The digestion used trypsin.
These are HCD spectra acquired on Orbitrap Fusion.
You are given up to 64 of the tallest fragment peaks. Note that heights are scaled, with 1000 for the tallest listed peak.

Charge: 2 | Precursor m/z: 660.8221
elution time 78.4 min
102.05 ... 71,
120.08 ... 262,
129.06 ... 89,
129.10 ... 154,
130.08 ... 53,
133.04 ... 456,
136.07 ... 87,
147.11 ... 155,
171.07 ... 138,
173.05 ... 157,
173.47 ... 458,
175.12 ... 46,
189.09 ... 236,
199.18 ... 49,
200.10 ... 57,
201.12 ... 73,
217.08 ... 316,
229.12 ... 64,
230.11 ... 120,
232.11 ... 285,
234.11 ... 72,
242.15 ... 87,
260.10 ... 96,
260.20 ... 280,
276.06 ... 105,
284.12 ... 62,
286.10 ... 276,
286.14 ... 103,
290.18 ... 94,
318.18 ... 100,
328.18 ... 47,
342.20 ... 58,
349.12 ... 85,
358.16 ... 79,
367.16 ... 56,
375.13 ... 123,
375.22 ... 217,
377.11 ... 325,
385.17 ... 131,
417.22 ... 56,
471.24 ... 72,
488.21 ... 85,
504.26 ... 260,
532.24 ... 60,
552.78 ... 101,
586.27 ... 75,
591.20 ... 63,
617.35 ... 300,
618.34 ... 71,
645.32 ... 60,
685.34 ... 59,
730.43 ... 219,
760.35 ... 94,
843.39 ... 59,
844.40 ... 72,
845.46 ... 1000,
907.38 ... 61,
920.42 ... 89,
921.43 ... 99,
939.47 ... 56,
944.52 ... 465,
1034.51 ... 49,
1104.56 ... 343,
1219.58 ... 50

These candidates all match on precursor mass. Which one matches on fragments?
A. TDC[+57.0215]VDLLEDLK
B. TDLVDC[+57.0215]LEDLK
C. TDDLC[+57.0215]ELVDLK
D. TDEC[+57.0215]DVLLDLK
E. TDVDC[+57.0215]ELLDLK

A fits best. Looking at matched b and y ions, we get 14 for A, 9 for B, 7 for C, 7 for D and 9 for E.

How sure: firm, 99%
Peak labels:
102.05 immonium E
129.10 y1-H2O
130.08 y1-NH3
133.04 immonium C(cam)
147.11 y1
189.09 a2
201.12 internal DL-CO
217.08 b2
229.12 internal DL
232.11 internal C[+57.0215]V-CO
260.10 internal C[+57.0215]V
260.20 y2
276.06 internal DC[+57.0215]
328.18 internal VDL
342.20 internal DLL
349.12 a3
358.16 internal LED
375.13 internal DC[+57.0215]V
375.22 y3
377.11 b3
471.24 internal DLLE
488.21 internal C[+57.0215]VDL
504.26 y4
552.78 y9++
591.20 b5
617.35 y5
730.43 y6
845.46 y7
944.52 y8
1104.56 y9
1219.58 y10